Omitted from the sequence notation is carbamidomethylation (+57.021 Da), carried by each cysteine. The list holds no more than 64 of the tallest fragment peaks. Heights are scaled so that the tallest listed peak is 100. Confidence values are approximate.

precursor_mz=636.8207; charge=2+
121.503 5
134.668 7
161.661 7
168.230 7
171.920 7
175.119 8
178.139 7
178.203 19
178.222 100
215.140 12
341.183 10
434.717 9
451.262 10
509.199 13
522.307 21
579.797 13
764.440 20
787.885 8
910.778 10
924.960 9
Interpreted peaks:
175.119 y1 +R
451.262 y3 +LY
522.307 y4 +A
764.440 y5 +K[GG]
509.199 b5
Sequence: [Gln->pyro-Glu]-QPDNAK[GG]ALYR
Confidence in the match: fairly high, 90%
Mods: cyclisation to pyroglutamate on the N-terminus and a diglycine remnant of ubiquitin on K6; Molecular formula: C55H85N17O18; Monoisotopic mass: 1271.6258 Da; Error: +0.8 ppm; Intensity explained: 23%; Backbone bonds with an ion: 4 of 9; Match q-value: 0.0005; Measured neutral mass: 1271.627 Da; Residues the ladder does not order: Q1-A5, L8-Y9

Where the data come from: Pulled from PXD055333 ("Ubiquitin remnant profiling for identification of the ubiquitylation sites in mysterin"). The sample is from Homo sapiens. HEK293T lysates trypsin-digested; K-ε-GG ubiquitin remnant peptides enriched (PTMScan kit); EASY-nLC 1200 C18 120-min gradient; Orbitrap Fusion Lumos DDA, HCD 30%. Sample conditions: strain: HEK293T; material: cells; genotype: mysterin wild type overexpression; extract: K-ε-GG ubiquitin remnant peptide enrichment. Protease used: trypsin. MS/MS on Orbitrap Fusion Lumos, fragmentation by HCD.